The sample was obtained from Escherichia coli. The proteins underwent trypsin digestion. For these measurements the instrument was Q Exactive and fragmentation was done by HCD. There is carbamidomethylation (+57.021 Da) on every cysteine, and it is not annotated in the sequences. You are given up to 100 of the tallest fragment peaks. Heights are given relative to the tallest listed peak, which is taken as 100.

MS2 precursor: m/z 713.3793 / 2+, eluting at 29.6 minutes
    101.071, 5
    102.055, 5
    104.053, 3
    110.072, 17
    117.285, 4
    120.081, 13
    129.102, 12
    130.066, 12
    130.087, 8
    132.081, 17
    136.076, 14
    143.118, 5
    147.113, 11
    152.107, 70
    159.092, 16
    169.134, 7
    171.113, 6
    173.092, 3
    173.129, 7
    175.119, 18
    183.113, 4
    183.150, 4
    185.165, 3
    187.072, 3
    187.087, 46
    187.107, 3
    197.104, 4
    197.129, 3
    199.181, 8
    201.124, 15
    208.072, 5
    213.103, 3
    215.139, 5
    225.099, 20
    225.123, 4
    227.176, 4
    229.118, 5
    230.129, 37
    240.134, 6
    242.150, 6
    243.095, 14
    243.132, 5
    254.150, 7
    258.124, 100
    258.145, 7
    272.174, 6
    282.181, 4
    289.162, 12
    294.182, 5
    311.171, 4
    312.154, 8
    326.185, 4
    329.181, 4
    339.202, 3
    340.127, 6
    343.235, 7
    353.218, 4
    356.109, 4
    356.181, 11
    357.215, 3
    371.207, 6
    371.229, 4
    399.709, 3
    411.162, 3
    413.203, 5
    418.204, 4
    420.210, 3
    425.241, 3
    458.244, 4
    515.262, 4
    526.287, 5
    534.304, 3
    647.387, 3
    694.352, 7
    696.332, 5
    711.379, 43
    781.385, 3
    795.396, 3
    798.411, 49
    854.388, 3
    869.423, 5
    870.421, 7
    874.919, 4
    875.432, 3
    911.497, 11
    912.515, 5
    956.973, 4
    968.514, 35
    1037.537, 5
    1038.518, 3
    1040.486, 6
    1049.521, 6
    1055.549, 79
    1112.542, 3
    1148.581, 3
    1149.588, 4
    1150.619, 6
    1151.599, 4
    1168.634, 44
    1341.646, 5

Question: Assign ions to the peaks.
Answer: 258.124 b(2), 1055.549 y(9), 798.411 y(6), 1168.634 y(10), 711.379 y(5), 230.129 a(2), 968.514 y(8), 175.119 y(1), 159.092 immonium W, 201.124 int LS, 289.162 y(2), 911.497 y(7), 694.352 y(5)-NH3, 258.145 int LSG, 173.129 int LS-CO, 1150.619 y(10)-H2O, 371.207 b(3), 240.134 int LSG-H2O, 171.113 int GL, 1037.537 y(9)-H2O, 143.118 int GL-CO, 102.055 immonium E, 294.182 int PK(+68.03), 183.113 int LS-H2O, 515.262 b(5), 458.244 b(4), 371.229 int LSGL, 418.204 y(3), 1151.599 y(10)-NH3, 1038.518 y(9)-NH3, 399.709 y(6)^2+, 781.385 y(6)-NH3

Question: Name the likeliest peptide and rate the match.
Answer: AWLSGLSPK(+68.03)ENR
Confidence: 99%
Not ruled out: none close